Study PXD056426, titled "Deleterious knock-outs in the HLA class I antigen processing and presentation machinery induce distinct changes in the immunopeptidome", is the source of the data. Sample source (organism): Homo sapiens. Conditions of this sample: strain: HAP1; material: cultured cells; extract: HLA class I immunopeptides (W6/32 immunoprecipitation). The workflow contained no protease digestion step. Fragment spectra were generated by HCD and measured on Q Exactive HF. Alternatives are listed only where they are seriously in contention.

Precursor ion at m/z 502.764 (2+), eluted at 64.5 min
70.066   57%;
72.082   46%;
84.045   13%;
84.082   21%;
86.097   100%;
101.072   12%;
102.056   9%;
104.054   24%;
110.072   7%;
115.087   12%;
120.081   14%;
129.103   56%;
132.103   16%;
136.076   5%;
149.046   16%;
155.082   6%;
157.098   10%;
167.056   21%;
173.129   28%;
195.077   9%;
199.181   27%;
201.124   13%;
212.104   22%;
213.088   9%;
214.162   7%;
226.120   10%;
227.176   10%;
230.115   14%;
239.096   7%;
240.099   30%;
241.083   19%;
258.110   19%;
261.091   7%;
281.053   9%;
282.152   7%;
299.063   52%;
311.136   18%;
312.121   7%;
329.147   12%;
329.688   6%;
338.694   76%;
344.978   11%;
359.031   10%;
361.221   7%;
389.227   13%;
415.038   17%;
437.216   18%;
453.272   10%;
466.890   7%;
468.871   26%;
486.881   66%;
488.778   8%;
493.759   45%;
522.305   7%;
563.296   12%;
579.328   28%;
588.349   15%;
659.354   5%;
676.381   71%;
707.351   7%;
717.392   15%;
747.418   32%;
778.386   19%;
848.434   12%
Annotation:
| m/z | ion |
|---|---|
| 70.066 | imm. P |
| 84.045 | imm. E-H2O |
| 86.097 | imm. L/I |
| 101.072 | a1 |
| 102.056 | imm. E |
| 120.081 | imm. F |
| 132.103 | y1 |
| 155.082 | internal PG |
| 226.120 | internal APG |
| 230.115 | a2 |
| 240.099 | b2-H2O |
| 241.083 | b2-NH3 |
| 258.110 | b2 |
| 311.136 | b3-H2O |
| 312.121 | b3-NH3 |
| 329.147 | b3 |
| 329.688 | y6-H2O²⁺ |
| 338.694 | y6²⁺ |
| 437.216 | b8²⁺ |
| 493.759 | parent-H2O²⁺ |
| 522.305 | y4 |
| 579.328 | y5 |
| 659.354 | y6-NH3 |
| 676.381 | y6 |
| 747.418 | y7 |
Peptide matches: {"QEAPGSFRL": "very strong, 99%"}
Elemental formula: C44H69N13O14; Backbone bonds with an ion: 5 of 8; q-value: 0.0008; Protein match: von Willebrand factor A domain-containing protein 5B2 (VWA5B2, Q8N398); Organism: Homo sapiens; Stretches of unproven order: Q1-E2, S6-R8